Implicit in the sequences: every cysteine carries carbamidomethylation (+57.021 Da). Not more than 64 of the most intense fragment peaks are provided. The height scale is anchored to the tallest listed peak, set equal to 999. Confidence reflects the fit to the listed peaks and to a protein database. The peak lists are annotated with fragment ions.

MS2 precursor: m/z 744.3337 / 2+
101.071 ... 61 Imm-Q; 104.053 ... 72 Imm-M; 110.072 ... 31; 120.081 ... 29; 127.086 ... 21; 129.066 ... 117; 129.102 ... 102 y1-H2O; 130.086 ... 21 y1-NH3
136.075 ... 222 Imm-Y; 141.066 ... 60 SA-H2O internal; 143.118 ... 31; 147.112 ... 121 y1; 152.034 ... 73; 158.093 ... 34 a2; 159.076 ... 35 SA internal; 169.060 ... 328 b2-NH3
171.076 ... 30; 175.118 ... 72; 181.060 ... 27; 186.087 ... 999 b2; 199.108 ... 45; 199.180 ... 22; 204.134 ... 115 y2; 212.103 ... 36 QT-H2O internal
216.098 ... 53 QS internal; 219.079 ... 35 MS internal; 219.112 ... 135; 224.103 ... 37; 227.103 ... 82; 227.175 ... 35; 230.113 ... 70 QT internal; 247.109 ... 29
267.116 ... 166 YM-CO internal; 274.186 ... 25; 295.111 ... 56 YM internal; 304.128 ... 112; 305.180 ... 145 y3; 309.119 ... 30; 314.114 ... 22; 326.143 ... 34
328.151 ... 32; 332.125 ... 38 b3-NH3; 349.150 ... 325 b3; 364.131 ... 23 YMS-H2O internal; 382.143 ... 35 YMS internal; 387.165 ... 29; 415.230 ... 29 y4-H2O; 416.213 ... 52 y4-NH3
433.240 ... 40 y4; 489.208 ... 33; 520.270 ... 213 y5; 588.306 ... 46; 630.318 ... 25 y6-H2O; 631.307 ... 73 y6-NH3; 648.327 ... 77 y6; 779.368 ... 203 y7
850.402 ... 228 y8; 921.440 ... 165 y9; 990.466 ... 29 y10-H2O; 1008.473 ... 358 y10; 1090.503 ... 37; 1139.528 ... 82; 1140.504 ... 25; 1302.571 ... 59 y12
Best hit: GQYMSAAMQSQTGK, 0.99
Modified residues: none; Monoisotopic mass: 1486.6544 Da; Bonds covered: 12 of 13; Precursor neutral mass: 1486.653 Da; Residues whose order the peaks leave open: G1-Q2

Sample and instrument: Proteolysis was carried out with trypsin. Note that the instrument was Q Exactive. Peaks come from MaxQuant's processed lists, in which most multiply charged fragments are given as 1+.